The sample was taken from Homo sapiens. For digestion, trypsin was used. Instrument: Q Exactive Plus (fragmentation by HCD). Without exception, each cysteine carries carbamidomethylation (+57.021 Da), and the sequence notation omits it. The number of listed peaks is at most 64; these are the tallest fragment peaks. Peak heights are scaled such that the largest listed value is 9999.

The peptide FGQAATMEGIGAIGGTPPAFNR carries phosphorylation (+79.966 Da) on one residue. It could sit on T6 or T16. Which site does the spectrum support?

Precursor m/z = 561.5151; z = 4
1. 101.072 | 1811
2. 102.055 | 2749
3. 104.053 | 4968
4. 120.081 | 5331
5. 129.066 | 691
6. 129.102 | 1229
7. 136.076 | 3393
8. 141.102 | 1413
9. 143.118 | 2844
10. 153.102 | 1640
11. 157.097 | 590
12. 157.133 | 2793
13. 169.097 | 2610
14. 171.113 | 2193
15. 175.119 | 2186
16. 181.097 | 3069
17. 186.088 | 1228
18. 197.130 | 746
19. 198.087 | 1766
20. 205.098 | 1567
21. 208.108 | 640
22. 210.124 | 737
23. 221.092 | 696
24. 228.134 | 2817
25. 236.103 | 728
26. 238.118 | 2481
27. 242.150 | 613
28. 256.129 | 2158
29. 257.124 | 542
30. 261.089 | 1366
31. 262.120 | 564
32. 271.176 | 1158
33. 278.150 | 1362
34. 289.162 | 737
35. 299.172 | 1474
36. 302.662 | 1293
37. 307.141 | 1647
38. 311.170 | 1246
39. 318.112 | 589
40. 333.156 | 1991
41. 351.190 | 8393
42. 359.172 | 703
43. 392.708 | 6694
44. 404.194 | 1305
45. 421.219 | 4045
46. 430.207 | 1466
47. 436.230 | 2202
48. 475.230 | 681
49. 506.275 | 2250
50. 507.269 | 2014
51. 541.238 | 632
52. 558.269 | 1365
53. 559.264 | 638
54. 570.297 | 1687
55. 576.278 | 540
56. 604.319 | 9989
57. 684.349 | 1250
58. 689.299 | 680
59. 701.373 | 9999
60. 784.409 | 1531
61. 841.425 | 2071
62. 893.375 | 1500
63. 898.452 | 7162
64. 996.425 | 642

The modification is placed on T16, which gives FGQAATMEGIGAIGGT[Phospho]PPAFNR. The modification must be on T16, not on T6, to fit b6 at 576.278, b9 at 893.375 and y9 at 996.425.

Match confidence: 0.99
Peak identities: 101.072 is Imm-Q; 102.055 is Imm-E; 104.053 is Imm-M; 120.081 is Imm-F; 129.066 is GA internal; 141.102 is PA-CO internal; 143.118 is GI-CO internal; 169.097 is PA internal; 171.113 is GI internal; 175.119 is y1; 186.088 is GQ internal; 205.098 is b2; 228.134 is GIG internal; 242.150 is IGA internal; 257.124 is GQA internal; 261.089 is ME internal; 262.120 is FN internal; 289.162 is y2; 299.172 is GIGA internal; 302.662 is y5^2+; 318.112 is MEG internal; 333.156 is b3; 351.190 is y6^2+; 392.708 is y7-H3PO4^2+; 404.194 is b4; 421.219 is y8-H3PO4^2+; 430.207 is PAFN internal; 436.230 is y3; 475.230 is b5; 506.275 is y10-H3PO4^2+; 507.269 is y4; 558.269 is b6-H2O; 570.297 is y12-H3PO4^2+; 576.278 is b6; 604.319 is y5; 684.349 is y6-NH3; 701.373 is y6; 784.409 is y7-H3PO4; 841.425 is y8-H3PO4; 893.375 is b9; 898.452 is y9-H3PO4; 996.425 is y9